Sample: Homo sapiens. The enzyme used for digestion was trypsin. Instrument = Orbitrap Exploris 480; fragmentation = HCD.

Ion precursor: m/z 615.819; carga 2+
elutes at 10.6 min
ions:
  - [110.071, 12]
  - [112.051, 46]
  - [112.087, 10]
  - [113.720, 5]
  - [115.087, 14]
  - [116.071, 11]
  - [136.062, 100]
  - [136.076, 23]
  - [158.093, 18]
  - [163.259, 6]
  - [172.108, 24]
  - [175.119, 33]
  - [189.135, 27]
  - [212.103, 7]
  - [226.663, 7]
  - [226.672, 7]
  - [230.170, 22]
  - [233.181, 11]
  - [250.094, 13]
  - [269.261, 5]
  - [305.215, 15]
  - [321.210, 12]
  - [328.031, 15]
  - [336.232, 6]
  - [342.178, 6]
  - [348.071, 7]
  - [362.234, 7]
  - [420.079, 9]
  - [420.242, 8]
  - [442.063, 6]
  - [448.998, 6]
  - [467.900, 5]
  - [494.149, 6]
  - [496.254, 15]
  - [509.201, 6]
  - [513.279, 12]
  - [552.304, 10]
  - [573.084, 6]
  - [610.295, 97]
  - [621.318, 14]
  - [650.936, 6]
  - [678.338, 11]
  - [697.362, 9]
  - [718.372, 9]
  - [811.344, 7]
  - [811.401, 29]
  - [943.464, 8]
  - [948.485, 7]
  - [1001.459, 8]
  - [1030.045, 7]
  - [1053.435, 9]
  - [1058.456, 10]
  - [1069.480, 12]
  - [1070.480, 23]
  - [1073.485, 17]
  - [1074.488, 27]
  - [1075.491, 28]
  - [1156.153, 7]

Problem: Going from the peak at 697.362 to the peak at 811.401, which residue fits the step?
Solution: Here the gap is 114.039, a match for asparagine (N) with its residue mass of 114.043.

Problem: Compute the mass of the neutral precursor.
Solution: 1229.623 Da; that is (m/z − 1.00728) times 2.

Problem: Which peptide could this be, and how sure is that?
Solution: (tmtpro)-DNPSPGPSR
Assignment confidence: 95%

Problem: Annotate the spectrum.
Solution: 175.12 (y1), 513.28 (y5), 697.36 (y7), 811.40 (y8), 420.24 (b1), 718.37 (b4), 158.09 (y1-NH3), 342.18 (y3-NH3), 496.25 (y5-NH3), 112.09 (immonium R-NH3), 305.22 (intact tag)

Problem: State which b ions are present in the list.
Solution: b1 and b4.

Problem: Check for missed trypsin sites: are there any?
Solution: No, none.

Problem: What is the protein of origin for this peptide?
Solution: Cell death regulator Aven (AVEN, Q9NQS1), residues 258 to 266.

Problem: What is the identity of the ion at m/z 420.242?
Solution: Assignment for m/z 420.242: b1, i.e. the first residue (D), charge 1+.